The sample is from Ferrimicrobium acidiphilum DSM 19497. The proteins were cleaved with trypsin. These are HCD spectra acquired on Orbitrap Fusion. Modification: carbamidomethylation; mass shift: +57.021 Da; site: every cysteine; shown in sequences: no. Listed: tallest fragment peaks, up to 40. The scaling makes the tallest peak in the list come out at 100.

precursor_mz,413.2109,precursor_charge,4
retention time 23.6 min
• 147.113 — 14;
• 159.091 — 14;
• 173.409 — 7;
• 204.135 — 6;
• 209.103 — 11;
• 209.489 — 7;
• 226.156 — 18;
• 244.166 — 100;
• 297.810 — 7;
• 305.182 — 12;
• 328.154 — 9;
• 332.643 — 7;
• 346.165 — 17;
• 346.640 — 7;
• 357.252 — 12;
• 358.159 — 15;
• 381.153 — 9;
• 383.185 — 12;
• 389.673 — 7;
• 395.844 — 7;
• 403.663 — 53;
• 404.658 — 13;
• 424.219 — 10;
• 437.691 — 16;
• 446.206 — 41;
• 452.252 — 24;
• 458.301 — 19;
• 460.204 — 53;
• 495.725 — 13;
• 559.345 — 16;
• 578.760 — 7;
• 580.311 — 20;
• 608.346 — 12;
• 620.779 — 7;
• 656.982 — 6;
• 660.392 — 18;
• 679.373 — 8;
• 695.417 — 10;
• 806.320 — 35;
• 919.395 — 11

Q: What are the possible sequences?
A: AHHWCNIATTTIPK
Assignment confidence: firm, 99%

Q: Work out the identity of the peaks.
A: {"y1 +K": 147.113, "y2 +P": 244.166, "y3 +I": 357.252, "y4 +T": 458.301, "y5 +T": 559.345, "y6 +T": 660.392, "b2 +AH": 209.103, "b3 +H": 346.165, "b5++ +WC": 346.640, "b6 +N": 806.320, "b6++": 403.663, "b7 +I": 919.395, "b7++": 460.204, "b8++ +A": 495.725, "y2-H2O": 226.156, "b3-H2O": 328.154, "immonium W": 159.091}

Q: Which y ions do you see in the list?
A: y1, y2, y3, y4, y5 and y6.

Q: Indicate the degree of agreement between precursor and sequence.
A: Since the calculated m/z is 413.2109, the error works out to +0.1 ppm.

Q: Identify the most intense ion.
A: At m/z 244.166 the ion is y2, which denotes the last 2 residues (PK), charge 1+.